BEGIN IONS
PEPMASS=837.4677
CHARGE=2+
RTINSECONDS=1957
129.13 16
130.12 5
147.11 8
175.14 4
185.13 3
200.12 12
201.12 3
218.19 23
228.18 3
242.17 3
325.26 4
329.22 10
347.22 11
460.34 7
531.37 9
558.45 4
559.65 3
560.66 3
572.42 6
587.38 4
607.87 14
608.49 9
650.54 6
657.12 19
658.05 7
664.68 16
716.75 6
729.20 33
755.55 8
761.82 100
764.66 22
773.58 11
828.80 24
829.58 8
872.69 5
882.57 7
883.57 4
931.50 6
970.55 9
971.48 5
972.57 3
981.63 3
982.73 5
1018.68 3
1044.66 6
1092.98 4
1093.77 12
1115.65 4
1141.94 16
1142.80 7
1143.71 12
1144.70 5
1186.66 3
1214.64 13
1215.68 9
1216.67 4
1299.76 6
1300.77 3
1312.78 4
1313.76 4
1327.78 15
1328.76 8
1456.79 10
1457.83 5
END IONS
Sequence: KLTGMERDLVAIEAK
ID confidence: 0.98
Also possible: none
Modified residues: none; Calculated mass: 1672.9182 Da; Share of listed intensity explained: 52%; Bond coverage: 9 of 14; Source protein: Spectrin beta chain, non-erythrocytic 1 (Sptbn1, Q62261); Neutral mass: 1672.921 Da
Peak annotations: 129.13 = y1-H2O, 147.11 = y1, 200.12 = y2-H2O, 218.19 = y2, 242.17 = b2, 325.26 = b3-H2O, 329.22 = y3-H2O, 347.22 = y3, 460.34 = y4, 531.37 = y5 or b5, 607.87 = b11²⁺, 664.68 = b12²⁺, 729.20 = b13²⁺, 764.66 = b14²⁺ or y14-H2O²⁺, 773.58 = y14²⁺, 828.80 = p-H2O²⁺, 931.50 = b8, 1044.66 = b9, 1115.65 = a10, 1143.71 = y10, 1144.70 = y10+i, 1186.66 = a11, 1214.64 = b11, 1215.68 = b11+i, 1299.76 = a12, 1327.78 = b12, 1328.76 = b12+i, 1456.79 = b13, 1457.83 = b13+i

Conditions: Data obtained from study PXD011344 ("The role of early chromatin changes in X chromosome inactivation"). The sample originates from Mus musculus. Sample details: strain: TX1072 female embryonic stem cell line or derived clone; material: embryonic stem cell nuclear extract; extract: anti-FLAG immunoprecipitation, on-bead digest. The peptides come from proteins digested with trypsin. MS/MS on Orbitrap Fusion, fragmentation by HCD. Fragment masses are of low resolution, good to about 0.5 m/z.